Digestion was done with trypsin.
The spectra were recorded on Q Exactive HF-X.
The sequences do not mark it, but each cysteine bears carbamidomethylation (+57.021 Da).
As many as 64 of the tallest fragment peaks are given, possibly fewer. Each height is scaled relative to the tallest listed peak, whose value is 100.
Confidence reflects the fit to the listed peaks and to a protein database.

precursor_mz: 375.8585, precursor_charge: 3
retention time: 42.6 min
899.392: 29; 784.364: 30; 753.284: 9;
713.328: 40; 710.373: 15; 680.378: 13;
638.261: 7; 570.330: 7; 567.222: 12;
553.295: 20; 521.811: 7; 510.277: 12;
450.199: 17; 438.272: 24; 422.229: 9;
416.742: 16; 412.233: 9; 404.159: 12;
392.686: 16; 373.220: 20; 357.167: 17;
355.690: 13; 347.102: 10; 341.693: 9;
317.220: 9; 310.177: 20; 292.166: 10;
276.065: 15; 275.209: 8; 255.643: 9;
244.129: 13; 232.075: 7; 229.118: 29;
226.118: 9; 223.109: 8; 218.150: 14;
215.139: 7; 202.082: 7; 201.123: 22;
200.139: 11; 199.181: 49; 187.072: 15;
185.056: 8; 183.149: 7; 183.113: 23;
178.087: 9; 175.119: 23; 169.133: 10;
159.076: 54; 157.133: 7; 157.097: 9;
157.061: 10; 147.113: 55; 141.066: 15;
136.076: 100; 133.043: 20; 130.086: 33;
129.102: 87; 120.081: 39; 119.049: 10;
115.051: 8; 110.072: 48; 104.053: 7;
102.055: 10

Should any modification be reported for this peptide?
Modifications to report: none.

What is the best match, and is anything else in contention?
LLDACDKYK, probability 0.99

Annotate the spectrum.
mz,ion
129.10,y1-H2O
130.09,y1-NH3
133.04,imm. C(cam)
136.08,imm. Y
147.11,y1
199.18,a2
292.17,y2-H2O
310.18,y2
347.10,internal DAC
357.17,y5^2
392.69,y6^2
404.16,internal CDK
438.27,y3
450.20,y7^2
553.30,y4
567.22,internal CDKY
713.33,y5
784.36,y6
899.39,y7

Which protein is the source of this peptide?
Proline iminopeptidase (DPMN_057837, A0A9D4HFD0, Dreissena polymorpha), residues 335 to 343.

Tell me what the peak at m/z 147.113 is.
At m/z 147.113 the ion is y1, which denotes the last residue (K), charge 1+.

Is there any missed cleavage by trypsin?
Number missed: 1, directly after K7.

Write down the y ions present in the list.
y1, y2, y3, y4, y5, y6 and y7.